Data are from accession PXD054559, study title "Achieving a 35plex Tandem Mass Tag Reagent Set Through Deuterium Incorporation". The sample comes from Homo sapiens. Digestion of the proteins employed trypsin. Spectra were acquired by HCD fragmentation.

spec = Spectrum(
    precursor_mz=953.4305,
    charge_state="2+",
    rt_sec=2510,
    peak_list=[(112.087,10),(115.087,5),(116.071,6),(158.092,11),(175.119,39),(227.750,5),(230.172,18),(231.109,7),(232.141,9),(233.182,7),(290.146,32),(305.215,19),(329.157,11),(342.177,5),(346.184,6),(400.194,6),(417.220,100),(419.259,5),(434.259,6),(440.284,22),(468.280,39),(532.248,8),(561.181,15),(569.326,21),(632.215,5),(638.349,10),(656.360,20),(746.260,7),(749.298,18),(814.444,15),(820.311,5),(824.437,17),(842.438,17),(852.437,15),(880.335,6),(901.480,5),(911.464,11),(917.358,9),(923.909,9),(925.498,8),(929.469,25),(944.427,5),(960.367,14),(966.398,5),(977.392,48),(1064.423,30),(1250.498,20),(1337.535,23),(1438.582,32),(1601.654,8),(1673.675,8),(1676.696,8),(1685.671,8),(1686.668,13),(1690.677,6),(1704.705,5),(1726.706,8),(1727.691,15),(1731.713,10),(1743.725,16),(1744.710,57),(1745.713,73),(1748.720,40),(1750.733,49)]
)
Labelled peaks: y1 +R 175.12 | y2 +G 232.14 | y3 +N 346.18 | y4 +A 417.22 | y5 +D 532.25 | y7 +GC[+57.0215] 749.30 | y8 +M 880.34 | y9 +P 977.39 | y10 +S 1064.42 | y11 +W 1250.50 | y12 +S 1337.54 | y13 +T 1438.58 | b1 +[+304.2071]-Y 468.28 | b2 +T 569.33 | b3 +S 656.36 | b4 +W 842.44 | b5 +S 929.47 | y1-NH3 158.09 | y3-NH3 329.16 | y4-NH3 400.19 | y9-NH3 960.37 | b3-H2O 638.35 | b5-H2O 911.46 | a1 440.28 | a4 814.44 | precursor-H2O^2+ 944.43 | PMGC[+57.0215]D internal 561.18 | PMGC[+57.0215]DA internal 632.22 | immonium R-NH3 112.09 | intact tag 305.22
Match: [+304.2071]-YTSWSPMGC[+57.0215]DANGR - very strong
Mods: a TMTpro tag on the N-terminus and carbamidomethylation on C9
Molecular formula: C74[13C]7H121N21[15N]2O26S2
Cleavages seen: 12 of 13
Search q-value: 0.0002
Protein: General transcription factor 3C polypeptide 4 (GTF3C4, Q9UKN8)
Protein positions: 166-179
Species: Homo sapiens